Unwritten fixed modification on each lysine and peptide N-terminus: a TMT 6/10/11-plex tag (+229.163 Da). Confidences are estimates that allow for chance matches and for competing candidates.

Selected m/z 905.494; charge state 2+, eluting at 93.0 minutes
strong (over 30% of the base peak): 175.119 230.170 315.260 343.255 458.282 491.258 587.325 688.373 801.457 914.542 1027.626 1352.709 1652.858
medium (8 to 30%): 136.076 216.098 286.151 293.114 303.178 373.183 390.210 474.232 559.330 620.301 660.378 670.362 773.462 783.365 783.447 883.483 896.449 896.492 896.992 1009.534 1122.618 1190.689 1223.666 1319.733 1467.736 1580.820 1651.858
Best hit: LDETIILYETSQR (confident, 99%)
Elemental formula: C77[13C]4H133N18[15N]O27
Backbone bonds with an ion: 12 of 12
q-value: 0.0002
Protein: Paramyosin, long form (Prm, P35415)
Position in protein: 389-401
Protein's organism: Drosophila melanogaster
Matched peaks:
m/z 230.17: cleaved tag
m/z 801.46: b5
m/z 458.28: b2
m/z 914.54: b6
m/z 688.37: b4
m/z 491.26: y4
m/z 1027.63: b7
m/z 175.12: y1
m/z 587.33: b3
m/z 1352.71: y11
m/z 343.26: b1
m/z 315.26: a1
m/z 1009.53: y8
m/z 896.45: y7
m/z 1467.74: y12
m/z 1223.67: y10
m/z 783.37: y6
m/z 773.46: a5
m/z 559.33: a3
m/z 1122.62: y9
m/z 286.15: y2-NH3
m/z 136.08: imm. Y
m/z 896.99: precursor-H2O(2+) isotope
m/z 660.38: a4
m/z 783.45: b5-H2O
m/z 373.18: y3-NH3
m/z 670.36: b4-H2O
m/z 896.49: precursor-H2O(2+)
m/z 390.21: y3
m/z 620.30: y5
m/z 1190.69: b8
m/z 216.10: int(SQ)
m/z 474.23: y4-NH3
m/z 303.18: y2
m/z 293.11: int(YE)
m/z 1319.73: b9

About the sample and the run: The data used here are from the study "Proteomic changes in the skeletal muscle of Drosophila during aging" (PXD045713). Sample source (organism): Drosophila melanogaster. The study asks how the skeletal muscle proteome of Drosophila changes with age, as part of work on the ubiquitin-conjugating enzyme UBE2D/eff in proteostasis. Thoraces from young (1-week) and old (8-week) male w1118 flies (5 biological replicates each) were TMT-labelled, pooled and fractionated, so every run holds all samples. Sample conditions: run type: fraction series; strain: w1118; material: thorax (skeletal muscle), male; mixed conditions: age 1 week and 8 weeks; fraction: 15. Protein cleavage by trypsin. Instrument = Orbitrap Fusion; fragmentation = HCD.